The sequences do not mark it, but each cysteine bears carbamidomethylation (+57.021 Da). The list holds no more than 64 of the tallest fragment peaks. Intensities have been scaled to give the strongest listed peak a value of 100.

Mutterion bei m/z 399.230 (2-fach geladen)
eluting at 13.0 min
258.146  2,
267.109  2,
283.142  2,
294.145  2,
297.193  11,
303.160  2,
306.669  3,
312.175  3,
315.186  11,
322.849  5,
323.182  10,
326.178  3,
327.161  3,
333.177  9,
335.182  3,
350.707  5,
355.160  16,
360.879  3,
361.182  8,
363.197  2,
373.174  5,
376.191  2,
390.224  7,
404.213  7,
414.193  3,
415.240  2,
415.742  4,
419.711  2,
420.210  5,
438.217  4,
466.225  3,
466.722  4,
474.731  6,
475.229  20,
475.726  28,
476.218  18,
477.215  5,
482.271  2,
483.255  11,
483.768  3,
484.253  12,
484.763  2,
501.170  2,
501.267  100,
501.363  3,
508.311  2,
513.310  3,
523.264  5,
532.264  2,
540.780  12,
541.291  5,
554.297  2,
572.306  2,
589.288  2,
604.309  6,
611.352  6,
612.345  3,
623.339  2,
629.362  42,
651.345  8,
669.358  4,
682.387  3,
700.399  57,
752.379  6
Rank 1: PAKPAGEK (prob. 99%)
Monoisotopic mass: 796.4443 Da | Intensity explained: 56% | Bonds covered: 6 of 7 | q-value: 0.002 | Protein's organism: Myxococcus xanthus | Measured neutral mass: 796.445 Da | Peptide ends: one end was not made by the enzyme
Assigned peaks:
258.146  2 (y2-H2O),
267.109  2 (?),
283.142  2 (?),
294.145  2 (?),
297.193  11 (b3),
303.160  2 (?),
306.669  3 (y6-NH3^2+),
312.175  3 (?),
315.186  11 (y6^2+),
322.849  5 (?),
323.182  10 (?),
326.178  3 (b7^2+),
327.161  3 (?),
333.177  9 (y3),
335.182  3 (?),
350.707  5 (y7^2+),
355.160  16 (internal-PAGE),
360.879  3 (?),
361.182  8 (?),
363.197  2 (?),
373.174  5 (?),
376.191  2 (?),
390.224  7 (parent-H2O^2+),
404.213  7 (y4),
414.193  3 (?),
415.240  2 (?),
415.742  4 (?),
419.711  2 (?),
420.210  5 (?),
438.217  4 (?),
466.225  3 (?),
466.722  4 (?),
474.731  6 (?),
475.229  20 (?),
475.726  28 (?),
476.218  18 (?),
477.215  5 (?),
482.271  2 (?),
483.255  11 (y5-H2O),
483.768  3 (?),
484.253  12 (?),
484.763  2 (?),
501.170  2 (?),
501.267  100 (y5),
501.363  3 (?),
508.311  2 (?),
513.310  3 (?),
523.264  5 (?),
532.264  2 (?),
540.780  12 (?),
541.291  5 (?),
554.297  2 (?),
572.306  2 (?),
589.288  2 (?),
604.309  6 (?),
611.352  6 (y6-H2O),
612.345  3 (?),
623.339  2 (?),
629.362  42 (y6),
651.345  8 (b7),
669.358  4 (?),
682.387  3 (y7-H2O),
700.399  57 (y7),
752.379  6 (?)

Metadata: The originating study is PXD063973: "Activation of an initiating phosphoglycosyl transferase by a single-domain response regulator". Species of origin: Myxococcus xanthus DK 1622. Recorded for this sample: strain: DK1622 background; material: cells. Proteins were subjected to digestion with trypsin. Instrument = Orbitrap Exploris 480; fragmentation = HCD.